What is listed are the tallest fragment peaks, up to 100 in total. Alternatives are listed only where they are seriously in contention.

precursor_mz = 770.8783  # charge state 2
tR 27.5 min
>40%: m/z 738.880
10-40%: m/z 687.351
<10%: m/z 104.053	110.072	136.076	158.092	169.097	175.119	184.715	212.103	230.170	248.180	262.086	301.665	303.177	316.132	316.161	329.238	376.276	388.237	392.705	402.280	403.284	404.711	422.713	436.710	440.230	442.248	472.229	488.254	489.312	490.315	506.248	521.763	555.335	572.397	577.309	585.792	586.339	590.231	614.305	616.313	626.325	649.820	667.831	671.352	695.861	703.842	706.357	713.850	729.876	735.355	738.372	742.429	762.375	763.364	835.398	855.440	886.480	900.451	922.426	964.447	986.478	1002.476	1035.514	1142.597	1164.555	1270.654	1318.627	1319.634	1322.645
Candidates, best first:
1. (tmt)-M(ox)ELSEEPFSAR | very likely, 90%
Modifications: a TMT 6/10/11-plex tag on the N-terminus and oxidation on M1
Elemental formula: C63[13C]4H106N15[15N]O23S
Explained intensity: 54%
Bonds covered: 7 of 10
Precursor neutral mass: 1539.742 Da
Order taken from the database: P7-A10
Peak annotations: 738.880 precursor-CH4SO²⁺, 230.170 whole tag, 577.309 y5, 175.119 y1, 900.451 b6-CH4SO, 964.447 b6, 706.357 b4, 442.248 b2-CH4SO, 158.092 y1-NH3, 104.053 immonium M, 1164.555 y10, 922.426 y8, 555.335 b3-CH4SO, 316.161 y3-NH3, 1035.514 y9, 506.248 b2, 762.375 precursor-NH3²⁺, 835.398 b5

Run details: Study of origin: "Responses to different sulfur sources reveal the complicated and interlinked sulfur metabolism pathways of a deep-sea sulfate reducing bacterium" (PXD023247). The origin of the sample is Oceanidesulfovibrio marinus. Enzyme: trypsin. Precursors were fragmented using HCD; instrument: Q Exactive Plus.